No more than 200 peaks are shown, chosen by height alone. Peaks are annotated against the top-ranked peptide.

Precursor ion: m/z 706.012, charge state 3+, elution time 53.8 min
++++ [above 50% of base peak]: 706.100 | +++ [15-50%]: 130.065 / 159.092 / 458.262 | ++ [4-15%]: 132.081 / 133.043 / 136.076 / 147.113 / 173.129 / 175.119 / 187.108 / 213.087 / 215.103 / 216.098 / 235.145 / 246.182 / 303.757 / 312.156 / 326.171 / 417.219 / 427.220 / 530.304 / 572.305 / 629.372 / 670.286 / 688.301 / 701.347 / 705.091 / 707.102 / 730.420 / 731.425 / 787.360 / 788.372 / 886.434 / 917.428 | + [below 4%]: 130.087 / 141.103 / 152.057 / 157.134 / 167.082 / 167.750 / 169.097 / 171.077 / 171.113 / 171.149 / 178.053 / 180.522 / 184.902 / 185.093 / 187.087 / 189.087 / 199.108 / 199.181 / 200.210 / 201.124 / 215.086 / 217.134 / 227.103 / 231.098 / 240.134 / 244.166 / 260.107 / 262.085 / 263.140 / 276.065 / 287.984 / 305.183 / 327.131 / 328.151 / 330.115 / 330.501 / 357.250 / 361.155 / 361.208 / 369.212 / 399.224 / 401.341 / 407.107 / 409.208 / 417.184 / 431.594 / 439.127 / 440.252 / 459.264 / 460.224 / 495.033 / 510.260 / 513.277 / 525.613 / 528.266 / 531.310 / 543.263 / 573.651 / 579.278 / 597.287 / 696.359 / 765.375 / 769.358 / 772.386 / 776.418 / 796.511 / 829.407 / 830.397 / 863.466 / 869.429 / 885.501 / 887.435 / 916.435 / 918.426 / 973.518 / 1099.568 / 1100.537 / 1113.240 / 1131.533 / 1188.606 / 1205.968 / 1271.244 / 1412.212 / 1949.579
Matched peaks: [(130.09, "y1-NH3"), (133.04, "immonium C(cam)"), (147.11, "y1"), (171.11, "a2"), (199.11, "b2"), (246.18, "y2"), (312.16, "int. PDV"), (326.17, "int. PEV"), (327.13, "int. NPD"), (328.15, "b3"), (361.16, "int. VTC[Carbamidomethyl]"), (361.21, "y3"), (399.22, "a4"), (409.21, "b4-H2O"), (427.22, "b4"), (440.25, "y4-H2O"), (458.26, "y4"), (459.26, "y4 isotope"), (460.22, "int. VTC[Carbamidomethyl]V"), (510.26, "b5-H2O"), (528.27, "b5"), (572.31, "y5"), (670.29, "b6-H2O"), (688.30, "b6"), (701.35, "y6"), (769.36, "b7-H2O"), (787.36, "b7"), (830.40, "y7"), (886.43, "b8"), (887.44, "b8 isotope"), (917.43, "y8"), (918.43, "y8 isotope"), (1100.54, "b10")]
ID: TPEVTC[Carbamidomethyl]VVVDVSQ[Deamidated]ENPDVK
Confidence: probable, 85%
Not ruled out: TPEVTC[Carbamidomethyl]VVVDVSQENPDVK with an M+1 precursor (outside chance, 10%)
Either deamidation, or the instrument picked a heavier isotope.
Modifications: carbamidomethylation on C6 and deamidation on Q13
Molecular formula: C89H146N22O35S
Calculated monoisotopic mass: 2115.0042 Da
Observed mass: 2115.014 Da

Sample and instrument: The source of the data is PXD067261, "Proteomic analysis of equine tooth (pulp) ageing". The analysed material came from Equus caballus. Experimental condition: material: dental pulp of cheek tooth; extract: guanidine hydrochloride extract. Proteolysis: trypsin. Instrument of acquisition: Q Exactive HF.